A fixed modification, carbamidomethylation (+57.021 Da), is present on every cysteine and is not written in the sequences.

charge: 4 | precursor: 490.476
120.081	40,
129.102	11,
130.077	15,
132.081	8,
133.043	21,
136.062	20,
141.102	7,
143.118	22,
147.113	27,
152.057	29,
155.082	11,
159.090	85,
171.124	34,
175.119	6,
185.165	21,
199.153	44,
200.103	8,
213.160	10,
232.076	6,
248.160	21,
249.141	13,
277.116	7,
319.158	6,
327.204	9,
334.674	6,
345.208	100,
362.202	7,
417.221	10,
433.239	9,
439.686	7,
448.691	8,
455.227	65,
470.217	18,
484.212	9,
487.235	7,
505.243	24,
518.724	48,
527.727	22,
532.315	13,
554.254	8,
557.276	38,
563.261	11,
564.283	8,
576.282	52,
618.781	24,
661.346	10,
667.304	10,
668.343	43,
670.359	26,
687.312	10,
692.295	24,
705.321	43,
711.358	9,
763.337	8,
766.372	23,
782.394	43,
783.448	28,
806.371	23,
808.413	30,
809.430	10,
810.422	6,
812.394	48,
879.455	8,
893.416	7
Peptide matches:
  TGWSGHHGFSVTEACPTK (confidence 99%)
Calculated monoisotopic mass: 1957.8741 Da
Matched intensity: 43%
From protein: Sugar ABC transporter, periplasmic sugar-binding protein (BruAb1_0230, Q57FE7)
Location: 312-329
Organism: Brucella abortus
Observed mass: 1957.875 Da
Residues the ladder does not order: T1-H6, H7-F9
Peak annotations: {"y1": 147.11, "y2": 248.16, "y3": 345.21, "y4": 505.24, "y5": 576.28, "y6": 705.32, "y7": 806.37, "y12(2+)": 667.30, "b9(2+)": 484.21, "b10(2+)": 527.73, "y1-H2O": 129.10, "y3-H2O": 327.20, "y4-H2O": 487.24, "y6-H2O": 687.31, "b10-H2O(2+)": 518.72, "b12-H2O(2+)": 618.78, "AC internal": 232.08, "immonium F": 120.08, "immonium C(cam)": 133.04, "immonium W": 159.09}
Likely co-fragmented peptide: VAFEVAGASK, charge 2, m/z 489.77; its peaks: y4 362.20, y5 433.24, y7 661.35, y8 808.41, y9 879.46

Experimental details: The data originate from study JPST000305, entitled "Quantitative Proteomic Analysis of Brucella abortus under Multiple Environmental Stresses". Species: Brucella abortus. Proteins were subjected to digestion with trypsin. Which instrument? Q Exactive.